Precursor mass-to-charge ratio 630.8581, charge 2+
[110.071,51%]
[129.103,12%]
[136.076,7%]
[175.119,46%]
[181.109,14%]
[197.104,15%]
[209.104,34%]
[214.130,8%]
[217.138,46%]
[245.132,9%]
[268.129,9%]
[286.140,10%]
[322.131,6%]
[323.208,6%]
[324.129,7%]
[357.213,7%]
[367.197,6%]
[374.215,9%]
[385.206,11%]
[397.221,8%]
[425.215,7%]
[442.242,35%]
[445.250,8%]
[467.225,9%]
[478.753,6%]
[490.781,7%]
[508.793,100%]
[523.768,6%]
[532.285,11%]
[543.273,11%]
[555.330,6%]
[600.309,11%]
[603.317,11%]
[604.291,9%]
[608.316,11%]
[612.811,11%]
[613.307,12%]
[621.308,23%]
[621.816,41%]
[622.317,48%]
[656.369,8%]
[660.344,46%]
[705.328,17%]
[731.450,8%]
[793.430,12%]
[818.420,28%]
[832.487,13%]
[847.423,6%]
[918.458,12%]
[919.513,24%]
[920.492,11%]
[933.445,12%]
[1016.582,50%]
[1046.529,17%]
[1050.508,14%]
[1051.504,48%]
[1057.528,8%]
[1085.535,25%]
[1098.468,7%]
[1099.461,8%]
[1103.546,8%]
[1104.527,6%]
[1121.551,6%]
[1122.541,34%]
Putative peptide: MIPSTVPPKYK
Estimated probability: 90%
Chemical formula: C59H97N13O15S
Error: +5.4 ppm
Intensity explained: 27%
Cleavages seen: 4 of 10
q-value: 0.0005
Species: Methanococcus maripaludis
Measured neutral mass: 1259.702 Da
Order not fixed by the main ion series: M1-I2, V6-K11
Peak labels: y1-H2O = 129.103 | Imm-Y = 136.076 | a2 = 217.138 | b2 = 245.132 | int. PST-H2O = 268.129 | int. PST = 286.140 | int. PPK = 323.208 | int. PSTV = 385.206 | y9^2+ = 508.793 | y6 = 731.450 | y7 = 832.487 | y8 = 919.513 | y9 = 1016.582
Probable co-eluting peptide: GRLDITHYER, charge 2, m/z 630.33; its peaks: y1 = 175.119 | b2 = 214.130 | b4 = 442.242 | y3 = 467.225 | b5 = 555.330 | y5 = 705.328 | b7 = 793.430 | y6 = 818.420 | y7 = 933.445 | y8 = 1046.529 | b9 = 1085.535

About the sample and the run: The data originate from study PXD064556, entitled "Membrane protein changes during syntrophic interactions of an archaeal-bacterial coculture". Species in the dataset: Nitratidesulfovibrio vulgaris str. Hildenborough and Methanococcus maripaludis S2. Experimental condition: treatment: monoculture; material: whole cells; medium: CCMA medium, anaerobic, 37 °C; time: stationary phase. Proteolytic enzyme: trypsin. Acquisition details: instrument Orbitrap Exploris 480, fragmentation HCD.